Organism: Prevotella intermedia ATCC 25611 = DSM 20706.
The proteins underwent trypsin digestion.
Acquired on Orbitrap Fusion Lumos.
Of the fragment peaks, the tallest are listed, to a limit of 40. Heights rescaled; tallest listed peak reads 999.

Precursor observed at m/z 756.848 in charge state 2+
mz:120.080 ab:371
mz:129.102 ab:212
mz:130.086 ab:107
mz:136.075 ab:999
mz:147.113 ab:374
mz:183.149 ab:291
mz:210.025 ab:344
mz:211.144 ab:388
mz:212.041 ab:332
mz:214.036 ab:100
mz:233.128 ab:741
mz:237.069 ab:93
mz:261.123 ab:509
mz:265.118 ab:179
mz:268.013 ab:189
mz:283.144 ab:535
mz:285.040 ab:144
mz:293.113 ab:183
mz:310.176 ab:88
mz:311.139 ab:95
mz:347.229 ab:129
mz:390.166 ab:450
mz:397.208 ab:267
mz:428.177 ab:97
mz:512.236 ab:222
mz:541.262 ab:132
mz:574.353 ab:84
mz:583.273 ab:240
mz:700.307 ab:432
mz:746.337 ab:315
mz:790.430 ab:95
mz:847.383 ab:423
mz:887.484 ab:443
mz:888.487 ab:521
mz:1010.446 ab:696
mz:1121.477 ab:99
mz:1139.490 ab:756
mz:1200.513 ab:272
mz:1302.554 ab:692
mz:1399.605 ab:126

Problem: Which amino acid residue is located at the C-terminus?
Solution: K, lysine.

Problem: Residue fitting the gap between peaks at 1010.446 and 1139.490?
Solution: The difference is 129.044, which corresponds to glutamate (E), residue mass 129.043.

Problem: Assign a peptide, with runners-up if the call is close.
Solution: LPYEYTYADSYK [99%]

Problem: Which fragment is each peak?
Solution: 129.102: y1-H2O, 130.086: y1-NH3, 136.075: Y immonium, 147.113: y1, 183.149: a2, 211.144: b2, 233.128: int PY-CO, 261.123: int PY, 265.118: int YT, 293.113: int YE, 310.176: y2, 390.166: int PYE, 397.208: y3, 512.236: y4, 583.273: y5, 700.307: y11(2+), 746.337: y6, 847.383: y7, 1010.446: y8, 1121.477: y9-H2O, 1139.490: y9, 1302.554: y10, 1399.605: y11